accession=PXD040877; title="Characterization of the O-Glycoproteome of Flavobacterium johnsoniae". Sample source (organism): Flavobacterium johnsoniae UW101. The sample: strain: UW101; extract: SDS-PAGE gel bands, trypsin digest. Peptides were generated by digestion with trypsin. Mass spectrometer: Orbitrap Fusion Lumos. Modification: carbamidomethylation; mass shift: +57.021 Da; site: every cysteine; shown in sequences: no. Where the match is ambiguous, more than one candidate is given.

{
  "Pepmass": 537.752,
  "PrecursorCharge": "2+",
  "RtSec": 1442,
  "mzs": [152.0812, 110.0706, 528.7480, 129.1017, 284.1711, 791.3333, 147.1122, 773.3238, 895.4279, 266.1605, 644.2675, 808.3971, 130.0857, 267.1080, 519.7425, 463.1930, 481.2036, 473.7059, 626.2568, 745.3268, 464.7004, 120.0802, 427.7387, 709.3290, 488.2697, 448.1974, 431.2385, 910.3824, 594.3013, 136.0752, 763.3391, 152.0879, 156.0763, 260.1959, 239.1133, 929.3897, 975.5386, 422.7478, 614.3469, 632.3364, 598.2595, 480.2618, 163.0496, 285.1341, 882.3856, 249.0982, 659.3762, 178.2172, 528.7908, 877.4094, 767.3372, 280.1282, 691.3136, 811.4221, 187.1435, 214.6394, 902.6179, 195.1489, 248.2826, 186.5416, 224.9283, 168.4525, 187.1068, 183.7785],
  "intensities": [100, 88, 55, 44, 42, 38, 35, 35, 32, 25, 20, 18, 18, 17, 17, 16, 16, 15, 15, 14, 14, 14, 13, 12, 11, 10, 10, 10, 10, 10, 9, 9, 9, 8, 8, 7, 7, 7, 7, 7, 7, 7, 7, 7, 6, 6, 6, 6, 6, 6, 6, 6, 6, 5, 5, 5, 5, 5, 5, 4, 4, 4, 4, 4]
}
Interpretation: (+42.01)-HSVDYFHK
ID confidence: 90%
Other contenders: none in contention
Mods: acetylation on the N-terminus | Theoretical neutral mass: 1073.4930 Da | Cleavages seen: 7 of 7 | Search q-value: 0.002 | Protein: succinate dehydrogenase (Fjoh_0676, A5FM52) | Protein positions: 525-532 | Organism: Flavobacterium johnsoniae | Observed mass: 1073.489 Da | Residues whose order the peaks leave open: none
Ion assignments:
ion	m/z
y1	147.1122
y2	284.1711
y3	431.2385
y4	594.3013
y5	709.3290
y6	808.3971
y7	895.4279
b2	267.1080
b4	481.2036
b5	644.2675
b6	791.3333
b7 2+	464.7004
y1-H2O	129.1017
y1-NH3	130.0857
y2-H2O	266.1605
y5-H2O	691.3136
b2-H2O	249.0982
b4-H2O	463.1930
b5-H2O	626.2568
b6-H2O	773.3238
b7-H2O	910.3824
a1	152.0812
a2	239.1133
a6	763.3391
p-H2O 2+	528.7480
internal-SV	187.1068
internal-FH	285.1341
internal-YFH	448.1974
imm H	110.0706
imm F	120.0802
imm Y	136.0752